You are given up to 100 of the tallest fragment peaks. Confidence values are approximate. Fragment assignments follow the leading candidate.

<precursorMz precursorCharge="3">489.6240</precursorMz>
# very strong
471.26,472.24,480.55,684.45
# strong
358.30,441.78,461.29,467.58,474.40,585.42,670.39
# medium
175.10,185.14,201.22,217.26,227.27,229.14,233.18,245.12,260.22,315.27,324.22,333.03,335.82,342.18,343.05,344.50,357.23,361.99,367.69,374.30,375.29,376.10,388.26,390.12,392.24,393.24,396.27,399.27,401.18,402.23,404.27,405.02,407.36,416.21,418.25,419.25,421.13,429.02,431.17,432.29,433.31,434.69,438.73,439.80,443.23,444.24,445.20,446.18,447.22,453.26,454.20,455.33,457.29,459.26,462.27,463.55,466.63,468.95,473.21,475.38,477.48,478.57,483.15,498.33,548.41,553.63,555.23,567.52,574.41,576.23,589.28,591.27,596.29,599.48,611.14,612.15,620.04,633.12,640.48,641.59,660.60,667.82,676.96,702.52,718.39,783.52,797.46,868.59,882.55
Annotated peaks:
- y2, 260.22
- y3, 375.29
- y4, 472.24
- y5, 585.42
- y6, 684.45
- y7, 797.46
- y7²⁺, 399.27
- y8, 868.59
- b8, 670.39
- b8²⁺, 335.82
- b9, 783.52
- b9²⁺, 392.24
- b10, 882.55
- b10²⁺, 441.78
- b11²⁺, 498.33
- y3-H2O, 357.23
- y4 isotope, 473.21
Sequences that fit: {"TGAAQAVALVLPDLK": 0.99}
Modifications: none
Formula: C66H115N17O20
Precursor error: -0.2 ppm
Measured neutral mass: 1465.850 Da

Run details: Digestion of the proteins employed trypsin. Fragment m/z values are accurate only to about 0.5.